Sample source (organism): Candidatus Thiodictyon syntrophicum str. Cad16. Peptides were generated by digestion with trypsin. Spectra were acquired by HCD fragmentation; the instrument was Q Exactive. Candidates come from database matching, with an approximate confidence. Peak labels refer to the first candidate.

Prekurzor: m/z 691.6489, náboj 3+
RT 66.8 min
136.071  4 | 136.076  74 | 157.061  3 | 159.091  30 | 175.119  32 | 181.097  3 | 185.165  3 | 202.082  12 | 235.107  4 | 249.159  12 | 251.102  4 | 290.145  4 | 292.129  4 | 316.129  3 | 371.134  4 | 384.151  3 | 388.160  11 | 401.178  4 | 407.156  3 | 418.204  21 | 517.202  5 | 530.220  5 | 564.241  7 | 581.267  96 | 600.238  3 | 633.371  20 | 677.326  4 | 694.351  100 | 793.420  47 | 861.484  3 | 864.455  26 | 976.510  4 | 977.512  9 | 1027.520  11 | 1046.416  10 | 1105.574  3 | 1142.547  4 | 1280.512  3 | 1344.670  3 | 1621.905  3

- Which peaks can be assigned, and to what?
  y1 (175.119), y2 (290.145), y3 (418.204), y4 (581.267), y5 (694.351), y6 (793.420), y7 (864.455), y8 (1027.520), y9 (1142.547), b2 (202.082), b3 (388.160), b4 (517.202), b9 (1046.416), b11 (1280.512), y3-NH3 (401.178), y4-NH3 (564.241), y5-NH3 (677.326), b3-NH3 (371.134), b5-H2O (600.238), internal YA (235.107), internal YQ (292.129), internal WE (316.129), internal YQD (407.156), Y immonium (136.076), W immonium (159.091)

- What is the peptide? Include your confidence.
  SNWETQNADYAVLYQDR
Estimated confidence: 99%